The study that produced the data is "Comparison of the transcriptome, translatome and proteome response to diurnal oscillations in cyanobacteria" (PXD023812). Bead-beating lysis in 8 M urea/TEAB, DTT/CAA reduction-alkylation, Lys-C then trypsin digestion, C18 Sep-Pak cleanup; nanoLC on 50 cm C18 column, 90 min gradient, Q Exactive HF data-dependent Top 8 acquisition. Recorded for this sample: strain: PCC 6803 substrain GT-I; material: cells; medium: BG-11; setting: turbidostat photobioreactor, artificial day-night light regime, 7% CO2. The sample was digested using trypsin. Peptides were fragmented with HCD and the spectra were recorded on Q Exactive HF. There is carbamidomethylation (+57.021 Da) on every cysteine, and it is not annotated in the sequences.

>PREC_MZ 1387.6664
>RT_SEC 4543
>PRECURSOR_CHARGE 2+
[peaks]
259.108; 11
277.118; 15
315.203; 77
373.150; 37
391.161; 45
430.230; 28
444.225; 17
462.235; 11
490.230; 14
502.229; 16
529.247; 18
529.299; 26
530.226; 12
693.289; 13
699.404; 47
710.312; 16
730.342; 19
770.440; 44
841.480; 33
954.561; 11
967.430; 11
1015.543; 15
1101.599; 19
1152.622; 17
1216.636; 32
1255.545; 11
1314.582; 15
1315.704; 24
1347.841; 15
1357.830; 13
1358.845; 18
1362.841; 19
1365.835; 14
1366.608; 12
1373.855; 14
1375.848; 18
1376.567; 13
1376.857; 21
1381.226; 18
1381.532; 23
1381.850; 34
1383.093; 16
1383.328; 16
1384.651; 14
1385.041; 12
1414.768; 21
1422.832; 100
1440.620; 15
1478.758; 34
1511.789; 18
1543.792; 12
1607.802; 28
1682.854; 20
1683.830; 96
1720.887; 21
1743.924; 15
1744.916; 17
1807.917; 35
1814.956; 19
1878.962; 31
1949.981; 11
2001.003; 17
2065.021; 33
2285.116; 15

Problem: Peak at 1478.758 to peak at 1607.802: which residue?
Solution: With a residue mass of 129.043, glutamate (E) matches the gap of 129.044.

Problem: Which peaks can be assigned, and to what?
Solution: y3 (315.203); y4 (430.230); y5 (529.299); y7 (699.404); y8 (770.440); y9 (841.480); y10 (954.561); y11 (1101.599); y12 (1216.636); y13 (1315.704); y14 (1478.758); y15 (1607.802); y16 (1720.887); y17 (1807.917); y18 (1878.962); y19 (1949.981); y20 (2065.021); y22 (2285.116); b2 (277.118); b3 (391.161); b4 (490.230); b6 (710.312); y12-64 (1152.622); y14-64 (1414.768); y17-64 (1743.924); y18-64 (1814.956); b2-18 (259.108); b3-18 (373.150); b5-18 (529.247); b5-17 (530.226); b6-17 (693.289); a4 (462.235); y17-64 M+1 (1744.916)

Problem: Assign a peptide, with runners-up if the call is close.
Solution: EFNVGYN[+0.9840]AASLEYVDM[+15.9949]LAAGIVDPAK
Match confidence: confident, 98%
Also possible: -

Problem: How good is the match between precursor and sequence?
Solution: m/z (calc) = 1387.6651; error = +0.9 ppm.

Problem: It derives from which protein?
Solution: Chaperonin GroEL 1 (groEL1, Q05972), residues 473 to 498.